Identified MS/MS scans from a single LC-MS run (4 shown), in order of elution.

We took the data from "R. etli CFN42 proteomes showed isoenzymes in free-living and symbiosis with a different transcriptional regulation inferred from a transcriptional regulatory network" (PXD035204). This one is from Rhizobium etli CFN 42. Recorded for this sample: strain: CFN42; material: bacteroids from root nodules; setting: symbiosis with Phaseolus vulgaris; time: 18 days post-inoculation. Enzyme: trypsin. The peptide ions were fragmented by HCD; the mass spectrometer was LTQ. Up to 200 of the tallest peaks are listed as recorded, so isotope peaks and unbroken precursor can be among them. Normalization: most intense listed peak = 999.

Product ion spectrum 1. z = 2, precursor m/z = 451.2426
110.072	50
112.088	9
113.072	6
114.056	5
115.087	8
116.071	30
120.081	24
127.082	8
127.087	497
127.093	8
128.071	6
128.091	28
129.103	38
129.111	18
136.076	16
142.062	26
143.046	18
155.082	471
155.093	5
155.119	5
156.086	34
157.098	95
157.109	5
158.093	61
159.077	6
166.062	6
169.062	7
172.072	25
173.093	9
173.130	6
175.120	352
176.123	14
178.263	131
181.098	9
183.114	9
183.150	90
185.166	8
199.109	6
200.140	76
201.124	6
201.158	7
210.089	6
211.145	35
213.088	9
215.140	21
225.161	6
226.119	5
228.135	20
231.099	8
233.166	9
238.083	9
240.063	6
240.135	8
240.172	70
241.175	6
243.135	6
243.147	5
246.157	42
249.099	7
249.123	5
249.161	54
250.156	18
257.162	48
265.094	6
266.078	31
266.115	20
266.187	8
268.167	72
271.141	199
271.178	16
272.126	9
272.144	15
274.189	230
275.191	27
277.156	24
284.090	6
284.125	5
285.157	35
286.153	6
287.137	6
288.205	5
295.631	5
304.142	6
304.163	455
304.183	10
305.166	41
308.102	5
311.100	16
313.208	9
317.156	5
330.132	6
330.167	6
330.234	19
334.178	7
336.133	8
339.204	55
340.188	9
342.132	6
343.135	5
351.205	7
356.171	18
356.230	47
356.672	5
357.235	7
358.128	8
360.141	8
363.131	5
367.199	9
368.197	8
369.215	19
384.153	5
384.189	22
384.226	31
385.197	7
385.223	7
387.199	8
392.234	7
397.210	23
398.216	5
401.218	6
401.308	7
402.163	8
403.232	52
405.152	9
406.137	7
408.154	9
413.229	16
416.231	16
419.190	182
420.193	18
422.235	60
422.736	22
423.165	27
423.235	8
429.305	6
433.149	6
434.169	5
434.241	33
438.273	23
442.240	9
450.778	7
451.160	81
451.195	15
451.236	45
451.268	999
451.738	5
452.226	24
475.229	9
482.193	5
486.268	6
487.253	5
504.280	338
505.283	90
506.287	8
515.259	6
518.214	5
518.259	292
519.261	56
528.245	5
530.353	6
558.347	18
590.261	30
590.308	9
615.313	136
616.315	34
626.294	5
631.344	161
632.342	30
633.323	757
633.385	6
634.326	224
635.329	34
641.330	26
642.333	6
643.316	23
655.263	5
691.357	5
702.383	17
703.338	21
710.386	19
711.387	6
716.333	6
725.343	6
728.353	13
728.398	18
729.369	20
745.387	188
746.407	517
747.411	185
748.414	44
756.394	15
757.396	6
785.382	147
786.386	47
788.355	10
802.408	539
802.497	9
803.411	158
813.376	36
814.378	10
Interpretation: VGNLVDER, probability 99%
Identified fragments: 112.088 is immonium R-17 | 129.103 is a2 | 157.098 is b2 | 157.109 is y1-18 | 158.093 is y1-17 | 175.120 is y1 | 176.123 is y1 isotope | 243.147 is a3 | 271.141 is b3 | 272.144 is b3 isotope | 285.157 is int. GNL | 286.153 is y2-18 | 287.137 is y2-17 | 304.163 is y2 | 305.166 is y2 isotope | 356.230 is a4 | 357.235 is a4 isotope | 367.199 is b4-17 | 384.226 is b4 | 402.163 is y3-17 | 419.190 is y3 | 420.193 is y3 isotope | 442.240 is precursor-18^2 | 518.259 is y4 | 519.261 is y4 isotope | 631.344 is y5 | 632.342 is y5 isotope | 745.387 is y6 | 785.382 is y7-17 | 786.386 is y7-17 isotope | 802.408 is y7 | 803.411 is y7 isotope

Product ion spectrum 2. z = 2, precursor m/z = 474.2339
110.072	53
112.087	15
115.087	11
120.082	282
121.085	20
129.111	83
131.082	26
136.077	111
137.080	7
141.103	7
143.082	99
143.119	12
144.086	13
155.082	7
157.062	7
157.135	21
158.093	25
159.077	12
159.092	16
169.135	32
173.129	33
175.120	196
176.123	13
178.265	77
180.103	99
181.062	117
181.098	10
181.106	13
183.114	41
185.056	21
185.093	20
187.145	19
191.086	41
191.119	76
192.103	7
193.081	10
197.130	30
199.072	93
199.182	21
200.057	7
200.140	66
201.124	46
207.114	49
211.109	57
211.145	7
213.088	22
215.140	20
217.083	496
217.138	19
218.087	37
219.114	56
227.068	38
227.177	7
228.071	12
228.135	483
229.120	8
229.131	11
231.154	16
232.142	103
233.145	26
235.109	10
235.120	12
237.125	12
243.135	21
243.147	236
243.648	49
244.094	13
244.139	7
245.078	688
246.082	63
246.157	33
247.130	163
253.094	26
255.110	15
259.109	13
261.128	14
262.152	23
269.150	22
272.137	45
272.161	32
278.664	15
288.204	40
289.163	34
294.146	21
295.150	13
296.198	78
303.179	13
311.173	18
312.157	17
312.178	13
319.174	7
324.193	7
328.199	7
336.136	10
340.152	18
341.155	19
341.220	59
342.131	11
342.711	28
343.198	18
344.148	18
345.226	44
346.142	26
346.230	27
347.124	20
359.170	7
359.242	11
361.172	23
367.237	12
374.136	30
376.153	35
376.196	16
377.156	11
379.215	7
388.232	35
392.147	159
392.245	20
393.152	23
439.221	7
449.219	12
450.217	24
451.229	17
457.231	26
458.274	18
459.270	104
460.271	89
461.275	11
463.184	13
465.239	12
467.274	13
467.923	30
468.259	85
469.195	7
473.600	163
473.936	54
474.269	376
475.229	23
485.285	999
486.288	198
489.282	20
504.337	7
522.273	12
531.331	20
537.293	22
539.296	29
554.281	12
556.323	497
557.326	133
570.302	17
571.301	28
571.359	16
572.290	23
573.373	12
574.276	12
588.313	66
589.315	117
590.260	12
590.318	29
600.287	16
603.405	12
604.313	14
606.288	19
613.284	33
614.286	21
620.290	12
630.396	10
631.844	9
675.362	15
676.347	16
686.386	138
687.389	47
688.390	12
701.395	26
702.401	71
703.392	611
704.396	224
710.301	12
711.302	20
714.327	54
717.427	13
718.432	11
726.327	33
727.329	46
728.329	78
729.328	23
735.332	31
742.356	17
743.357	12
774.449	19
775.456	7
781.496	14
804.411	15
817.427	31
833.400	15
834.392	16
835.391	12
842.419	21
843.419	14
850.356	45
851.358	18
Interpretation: DEFAPVNR, probability 99%
Identified fragments: 112.087 is immonium R-17 | 120.082 is immonium F | 121.085 is immonium F isotope | 158.093 is y1-17 | 169.135 is int. PV-28 | 175.120 is y1 | 176.123 is y1 isotope | 191.119 is int. FA-28 | 197.130 is int. PV | 217.083 is a2 | 218.087 is a2 isotope | 219.114 is int. FA | 227.068 is b2-18 | 228.071 is b2-18 isotope | 243.147 is y4^2 | 243.648 is y4^2 isotope | 245.078 is b2 | 246.082 is b2 isotope | 272.137 is y2-17 | 278.664 is y5^2 | 289.163 is y2 | 311.173 is int. PVN | 374.136 is b3-18 | 388.232 is y3 | 392.147 is b3 | 393.152 is b3 isotope | 463.184 is b4 | 467.274 is y4-18 | 468.259 is y4-17 | 485.285 is y4 | 486.288 is y4 isotope | 539.296 is y5-17 | 556.323 is y5 | 557.326 is y5 isotope | 703.392 is y6 | 704.396 is y6 isotope
Probable second peptide in the scan: EDLENIGR (2+, m/z 473.24): 232.142 is y2 | 345.226 is y3 | 459.270 is y4 | 588.313 is y5 | 701.395 is y6

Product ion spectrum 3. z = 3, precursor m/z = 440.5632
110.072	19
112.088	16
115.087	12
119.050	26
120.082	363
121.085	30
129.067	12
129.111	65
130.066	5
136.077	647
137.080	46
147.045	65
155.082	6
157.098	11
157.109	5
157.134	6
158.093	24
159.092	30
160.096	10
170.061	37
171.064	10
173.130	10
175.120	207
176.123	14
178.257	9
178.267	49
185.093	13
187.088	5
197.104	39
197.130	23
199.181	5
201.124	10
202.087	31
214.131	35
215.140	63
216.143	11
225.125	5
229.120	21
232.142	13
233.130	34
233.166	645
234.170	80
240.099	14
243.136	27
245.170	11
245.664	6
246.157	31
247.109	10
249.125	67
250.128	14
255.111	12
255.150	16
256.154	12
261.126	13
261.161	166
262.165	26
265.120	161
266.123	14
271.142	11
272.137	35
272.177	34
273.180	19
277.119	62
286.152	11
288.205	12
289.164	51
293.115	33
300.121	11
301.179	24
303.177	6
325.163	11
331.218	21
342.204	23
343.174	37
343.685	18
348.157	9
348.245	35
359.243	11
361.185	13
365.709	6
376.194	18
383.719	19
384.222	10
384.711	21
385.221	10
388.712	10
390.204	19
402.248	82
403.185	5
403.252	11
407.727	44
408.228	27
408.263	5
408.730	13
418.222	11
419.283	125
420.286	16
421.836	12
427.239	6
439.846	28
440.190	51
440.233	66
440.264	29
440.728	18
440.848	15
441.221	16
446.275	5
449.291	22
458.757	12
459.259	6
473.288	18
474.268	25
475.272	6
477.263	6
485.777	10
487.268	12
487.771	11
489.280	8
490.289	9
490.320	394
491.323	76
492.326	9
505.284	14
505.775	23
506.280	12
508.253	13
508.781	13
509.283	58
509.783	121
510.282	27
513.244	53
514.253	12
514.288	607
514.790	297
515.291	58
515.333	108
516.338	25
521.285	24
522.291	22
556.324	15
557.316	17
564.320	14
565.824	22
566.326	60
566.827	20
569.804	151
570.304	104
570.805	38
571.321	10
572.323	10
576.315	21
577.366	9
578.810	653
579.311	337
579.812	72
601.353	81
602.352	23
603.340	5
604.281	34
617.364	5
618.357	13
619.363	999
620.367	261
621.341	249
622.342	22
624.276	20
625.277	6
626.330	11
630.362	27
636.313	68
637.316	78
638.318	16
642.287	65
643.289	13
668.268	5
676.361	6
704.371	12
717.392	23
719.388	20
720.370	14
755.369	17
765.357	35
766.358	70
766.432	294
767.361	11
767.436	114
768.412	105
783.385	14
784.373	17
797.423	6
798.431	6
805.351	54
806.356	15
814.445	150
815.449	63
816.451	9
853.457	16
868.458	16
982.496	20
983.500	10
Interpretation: YEGRPSDILNR, probability 99%
Identified fragments: 112.088 is immonium R-17 | 136.077 is immonium Y | 137.080 is immonium Y isotope | 157.109 is y1-18 | 158.093 is y1-17 | 175.120 is y1 | 176.123 is y1 isotope | 265.120 is a2 | 266.123 is a2 isotope | 272.137 is y2-17 | 289.164 is y2 | 293.115 is b2 | 300.121 is int. PSD | 325.163 is int. EGR-18 | 342.204 is int. DIL | 343.174 is int. EGR | 402.248 is y3 | 403.252 is y3 isotope | 407.727 is y7^2 | 408.228 is y7^2 isotope | 408.730 is y7^2 2nd isotope | 477.263 is y8-17^2 | 485.777 is y8^2 | 505.284 is y9-18^2 | 505.775 is y9-17^2 | 506.280 is y9-17^2 isotope | 514.288 is y9^2 | 514.790 is y9^2 isotope | 515.291 is y9^2 2nd isotope | 515.333 is y4 | 516.338 is y4 isotope | 569.804 is y10-18^2 | 570.304 is y10-18^2 isotope | 570.805 is y10-18^2 2nd isotope | 578.810 is y10^2 | 579.311 is y10^2 isotope | 579.812 is y10^2 2nd isotope | 630.362 is y5 | 717.392 is y6 | 797.423 is y7-17 | 798.431 is y7-17 isotope | 805.351 is b7 | 806.356 is b7 isotope | 814.445 is y7 | 815.449 is y7 isotope | 816.451 is y7 2nd isotope

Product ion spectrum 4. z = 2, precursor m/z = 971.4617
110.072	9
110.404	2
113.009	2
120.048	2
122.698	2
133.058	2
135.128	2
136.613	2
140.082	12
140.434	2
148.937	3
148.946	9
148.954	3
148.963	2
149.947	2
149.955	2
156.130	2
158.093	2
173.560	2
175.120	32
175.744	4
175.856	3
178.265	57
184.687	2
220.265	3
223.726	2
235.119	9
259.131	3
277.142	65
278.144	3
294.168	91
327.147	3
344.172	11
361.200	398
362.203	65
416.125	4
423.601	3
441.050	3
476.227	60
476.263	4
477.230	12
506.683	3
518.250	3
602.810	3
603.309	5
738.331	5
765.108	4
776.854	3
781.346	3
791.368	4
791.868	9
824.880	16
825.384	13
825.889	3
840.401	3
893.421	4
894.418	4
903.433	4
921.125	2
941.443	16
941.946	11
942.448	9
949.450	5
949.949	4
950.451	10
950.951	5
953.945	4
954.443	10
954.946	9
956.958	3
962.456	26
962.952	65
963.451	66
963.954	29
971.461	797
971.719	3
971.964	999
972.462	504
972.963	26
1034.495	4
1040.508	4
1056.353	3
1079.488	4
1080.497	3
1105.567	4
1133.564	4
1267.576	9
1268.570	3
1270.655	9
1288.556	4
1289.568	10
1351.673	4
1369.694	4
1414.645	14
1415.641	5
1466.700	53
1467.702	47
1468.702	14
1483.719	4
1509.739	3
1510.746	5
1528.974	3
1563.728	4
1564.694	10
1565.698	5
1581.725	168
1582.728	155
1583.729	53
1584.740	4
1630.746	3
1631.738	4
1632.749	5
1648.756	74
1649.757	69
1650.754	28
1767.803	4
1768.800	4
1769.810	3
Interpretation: HRPHFSTGNVAFDDWR, probability 90%
Identified fragments: 110.072 is immonium H | 158.093 is y1-17 | 175.120 is y1 | 235.119 is int. PH | 277.142 is b2-17 | 278.144 is b2-17 isotope | 294.168 is b2 | 344.172 is y2-17 | 361.200 is y2 | 362.203 is y2 isotope | 476.227 is y3 | 477.230 is y3 isotope | 602.810 is b11^2 | 791.368 is b14^2 | 824.880 is y14^2 | 825.384 is y14^2 isotope | 825.889 is y14^2 2nd isotope | 894.418 is y15-17^2 | 903.433 is b8-17 | 962.456 is precursor-18^2 | 962.952 is precursor-17^2 | 963.451 is precursor-17^2 isotope | 963.954 is precursor-17^2 2nd isotope | 971.461 is precursor^2 | 971.964 is precursor^2 isotope | 972.462 is precursor^2 2nd isotope | 972.963 is precursor^2 3rd isotope | 1034.495 is b9 | 1079.488 is y9 | 1080.497 is y9 isotope | 1105.567 is a10 | 1133.564 is b10 | 1267.576 is y11 | 1268.570 is y11 isotope | 1351.673 is b12 | 1414.645 is y12 | 1415.641 is y12 isotope | 1466.700 is b13 | 1467.702 is b13 isotope | 1468.702 is b13 2nd isotope | 1563.728 is b14-18 | 1564.694 is b14-17 | 1565.698 is b14-17 isotope | 1581.725 is b14 | 1582.728 is b14 isotope | 1583.729 is b14 2nd isotope | 1584.740 is b14 3rd isotope | 1630.746 is y14-18 | 1631.738 is y14-17 | 1632.749 is y14-17 isotope | 1648.756 is y14 | 1649.757 is y14 isotope | 1650.754 is y14 2nd isotope | 1767.803 is b15 | 1768.800 is b15 isotope | 1769.810 is b15 2nd isotope